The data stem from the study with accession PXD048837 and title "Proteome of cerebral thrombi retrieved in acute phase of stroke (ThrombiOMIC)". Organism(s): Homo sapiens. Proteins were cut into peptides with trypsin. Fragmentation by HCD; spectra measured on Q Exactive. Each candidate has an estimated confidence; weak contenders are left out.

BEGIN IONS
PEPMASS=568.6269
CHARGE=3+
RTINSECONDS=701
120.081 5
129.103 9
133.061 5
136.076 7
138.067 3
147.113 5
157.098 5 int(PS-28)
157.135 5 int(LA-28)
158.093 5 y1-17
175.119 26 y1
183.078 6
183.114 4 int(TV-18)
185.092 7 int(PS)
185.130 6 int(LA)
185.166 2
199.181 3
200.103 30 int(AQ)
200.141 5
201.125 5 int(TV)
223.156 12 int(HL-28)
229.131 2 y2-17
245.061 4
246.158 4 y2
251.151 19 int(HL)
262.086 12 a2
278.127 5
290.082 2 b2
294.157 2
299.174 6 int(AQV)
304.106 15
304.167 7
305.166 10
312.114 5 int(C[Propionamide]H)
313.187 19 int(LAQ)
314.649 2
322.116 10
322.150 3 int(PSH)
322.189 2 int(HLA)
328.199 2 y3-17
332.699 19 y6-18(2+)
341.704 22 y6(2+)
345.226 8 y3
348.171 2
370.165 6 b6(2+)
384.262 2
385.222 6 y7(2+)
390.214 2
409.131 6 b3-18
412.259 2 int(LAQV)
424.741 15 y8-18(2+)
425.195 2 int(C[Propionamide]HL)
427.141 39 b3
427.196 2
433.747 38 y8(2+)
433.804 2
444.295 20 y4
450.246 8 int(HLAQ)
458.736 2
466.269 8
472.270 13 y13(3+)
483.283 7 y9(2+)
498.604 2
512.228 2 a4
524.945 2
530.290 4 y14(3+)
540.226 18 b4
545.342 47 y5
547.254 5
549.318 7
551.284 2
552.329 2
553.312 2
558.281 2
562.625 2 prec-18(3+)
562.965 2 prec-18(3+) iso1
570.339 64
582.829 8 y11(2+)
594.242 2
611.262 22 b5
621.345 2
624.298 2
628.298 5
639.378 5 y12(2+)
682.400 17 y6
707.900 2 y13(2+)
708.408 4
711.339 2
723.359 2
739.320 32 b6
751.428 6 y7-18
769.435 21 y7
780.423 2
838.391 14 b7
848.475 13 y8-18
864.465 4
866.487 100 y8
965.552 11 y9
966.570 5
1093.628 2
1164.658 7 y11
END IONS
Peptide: DC[Propionamide]HLAQVPSHTVVAR, very high
Modifications: propionamide on C2 | Formula: C72H118N24O22S | Precursor mass error: +0.9 ppm | Matched intensity: 75% | Protein's organism: Homo sapiens